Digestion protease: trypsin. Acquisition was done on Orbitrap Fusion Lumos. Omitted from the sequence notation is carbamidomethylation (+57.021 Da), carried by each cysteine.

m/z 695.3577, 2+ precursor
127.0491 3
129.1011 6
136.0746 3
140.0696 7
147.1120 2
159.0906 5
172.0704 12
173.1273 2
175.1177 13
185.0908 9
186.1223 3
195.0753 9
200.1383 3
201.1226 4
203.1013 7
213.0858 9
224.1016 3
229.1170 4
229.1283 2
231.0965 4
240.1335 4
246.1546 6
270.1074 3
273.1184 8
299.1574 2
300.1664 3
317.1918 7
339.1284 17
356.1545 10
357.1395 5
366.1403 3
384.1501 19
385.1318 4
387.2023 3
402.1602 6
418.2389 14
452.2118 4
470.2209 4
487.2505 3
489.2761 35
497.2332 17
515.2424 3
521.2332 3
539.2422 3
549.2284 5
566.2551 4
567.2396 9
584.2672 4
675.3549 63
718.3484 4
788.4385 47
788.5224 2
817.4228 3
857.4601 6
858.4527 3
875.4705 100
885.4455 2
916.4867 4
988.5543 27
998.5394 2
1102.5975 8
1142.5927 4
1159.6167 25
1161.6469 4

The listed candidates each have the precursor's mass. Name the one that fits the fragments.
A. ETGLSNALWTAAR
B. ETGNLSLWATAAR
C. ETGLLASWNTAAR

Choose B, ETGNLSLWATAAR.

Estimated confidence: very high
Marked peaks: 159.0906 immonium W; 172.0704 GN internal; 173.1273 LS-CO internal; 175.1177 y1; 201.1226 LS internal; 203.1013 a2; 213.0858 b2-H2O; 229.1283 y2-NH3; 231.0965 b2; 246.1546 y2; 270.1074 b3-H2O; 273.1184 TGN internal; 300.1664 y3-NH3; 317.1918 y3; 384.1501 b4-H2O; 385.1318 b4-NH3; 387.2023 SLW internal; 402.1602 b4; 418.2389 y4; 487.2505 a5; 489.2761 y5; 497.2332 b5-H2O; 515.2424 b5; 584.2672 b6-H2O; 675.3549 y6; 788.4385 y7; 857.4601 y8-H2O; 875.4705 y8; 988.5543 y9; 1102.5975 y10; 1142.5927 y11-NH3; 1159.6167 y11